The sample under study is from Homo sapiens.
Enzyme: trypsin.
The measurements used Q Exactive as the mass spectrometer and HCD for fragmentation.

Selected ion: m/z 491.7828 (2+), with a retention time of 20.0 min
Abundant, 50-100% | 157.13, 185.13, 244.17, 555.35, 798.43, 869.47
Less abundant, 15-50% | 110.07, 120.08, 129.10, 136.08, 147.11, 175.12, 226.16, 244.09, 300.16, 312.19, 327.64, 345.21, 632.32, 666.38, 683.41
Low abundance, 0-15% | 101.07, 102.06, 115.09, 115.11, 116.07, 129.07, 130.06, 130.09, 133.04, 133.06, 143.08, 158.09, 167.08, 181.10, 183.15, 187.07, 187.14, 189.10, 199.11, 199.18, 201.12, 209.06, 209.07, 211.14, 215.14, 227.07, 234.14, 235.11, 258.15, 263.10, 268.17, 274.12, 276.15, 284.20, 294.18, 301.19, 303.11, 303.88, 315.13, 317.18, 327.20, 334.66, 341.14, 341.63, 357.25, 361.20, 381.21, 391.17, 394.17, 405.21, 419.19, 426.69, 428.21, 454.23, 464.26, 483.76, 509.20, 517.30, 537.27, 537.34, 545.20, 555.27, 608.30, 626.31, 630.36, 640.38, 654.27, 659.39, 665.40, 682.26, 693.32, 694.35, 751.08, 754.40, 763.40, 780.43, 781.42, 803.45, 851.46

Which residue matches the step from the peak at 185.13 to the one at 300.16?
A residue mass of 115.03, that of aspartate (D), matches the observed gap of 115.03.

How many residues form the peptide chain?
Peptide length = 9 residues.

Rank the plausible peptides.
LADQPLTPK
Assignment confidence: confident

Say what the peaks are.
101.07 -> imm. Q | 129.10 -> y1-H2O | 130.09 -> y1-NH3 | 147.11 -> y1 | 157.13 -> a2 | 181.10 -> internal-TP-H2O | 183.15 -> internal-PL-CO | 185.13 -> b2 | 187.07 -> internal-AD | 187.14 -> internal-LT-CO | 199.11 -> internal-TP | 211.14 -> internal-PL | 215.14 -> internal-LT | 226.16 -> y2-H2O | 244.09 -> internal-DQ | 244.17 -> y2 | 294.18 -> internal-PLT-H2O | 300.16 -> b3 | 312.19 -> internal-PLT | 315.13 -> internal-ADQ | 327.20 -> y3-H2O | 341.14 -> internal-DQP | 345.21 -> y3 | 428.21 -> b4 | 454.23 -> internal-DQPL | 537.34 -> y5-H2O | 555.35 -> y5 | 665.40 -> y6-H2O | 666.38 -> y6-NH3 | 683.41 -> y6 | 780.43 -> y7-H2O | 798.43 -> y7 | 851.46 -> y8-H2O | 869.47 -> y8

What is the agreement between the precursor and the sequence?
theoretical_mz=491.7820; error=+1.6 ppm.

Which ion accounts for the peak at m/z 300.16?
The signal at m/z 300.16 is annotated b3: the first 3 residues (LAD), charge 1+.

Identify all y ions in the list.
y1, y2, y3, y5, y6, y7 and y8.